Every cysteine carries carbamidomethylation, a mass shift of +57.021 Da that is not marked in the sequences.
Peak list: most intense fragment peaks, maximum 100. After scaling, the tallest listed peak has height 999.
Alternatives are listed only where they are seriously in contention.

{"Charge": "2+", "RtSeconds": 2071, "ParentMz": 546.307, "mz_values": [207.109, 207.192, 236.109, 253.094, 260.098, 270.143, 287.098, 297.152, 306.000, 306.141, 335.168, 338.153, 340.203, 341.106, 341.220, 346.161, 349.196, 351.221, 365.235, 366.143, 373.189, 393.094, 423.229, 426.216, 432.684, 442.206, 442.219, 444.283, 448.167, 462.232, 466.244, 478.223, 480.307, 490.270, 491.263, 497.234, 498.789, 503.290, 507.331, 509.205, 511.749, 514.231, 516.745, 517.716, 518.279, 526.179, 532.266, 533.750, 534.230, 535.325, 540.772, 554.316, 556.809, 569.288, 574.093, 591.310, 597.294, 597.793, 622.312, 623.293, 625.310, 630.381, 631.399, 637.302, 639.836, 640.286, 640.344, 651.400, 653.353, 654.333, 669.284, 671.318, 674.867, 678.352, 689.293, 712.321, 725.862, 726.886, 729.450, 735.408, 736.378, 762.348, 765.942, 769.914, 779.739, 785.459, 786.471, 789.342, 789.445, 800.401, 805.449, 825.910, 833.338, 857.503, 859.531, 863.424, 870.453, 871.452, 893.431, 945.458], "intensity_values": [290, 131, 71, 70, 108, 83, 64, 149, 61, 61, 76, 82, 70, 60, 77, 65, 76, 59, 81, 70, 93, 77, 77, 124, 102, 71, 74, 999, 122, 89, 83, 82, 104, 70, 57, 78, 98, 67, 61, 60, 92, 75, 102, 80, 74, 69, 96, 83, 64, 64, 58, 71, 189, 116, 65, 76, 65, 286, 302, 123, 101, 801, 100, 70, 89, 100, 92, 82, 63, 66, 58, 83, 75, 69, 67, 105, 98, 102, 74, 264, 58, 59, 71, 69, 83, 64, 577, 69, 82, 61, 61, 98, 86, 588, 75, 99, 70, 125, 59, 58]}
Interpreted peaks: 444.283 (y4); 630.381 (y6 +SV); 729.450 (y7 +V); 365.235 (y7^2); 786.471 (y8 +G); 857.503 (y9 +A); 306.141 (b3 +SFA); 462.232 (b5 +GV); 207.109 (a2)
Possible sequences:
1. SFAGVSVPISK | 0.99
Modified residues: none
Chemical formula: C50H82N12O15
Calculated monoisotopic mass: 1090.6023 Da
Bond coverage: 5 of 10
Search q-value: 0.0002
From protein: DUF2490 domain-containing protein (CCNA_01347, A0A0H3C723)
Residues: 198-208
Protein's organism: Caulobacter vibrioides

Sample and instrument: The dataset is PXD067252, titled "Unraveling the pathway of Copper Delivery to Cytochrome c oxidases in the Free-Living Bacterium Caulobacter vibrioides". The sample material stems from Caulobacter vibrioides NA1000. Sample details: strain: NA1000; material: whole cells. Digestion was done with trypsin. Analysis was carried out on timsTOF Pro.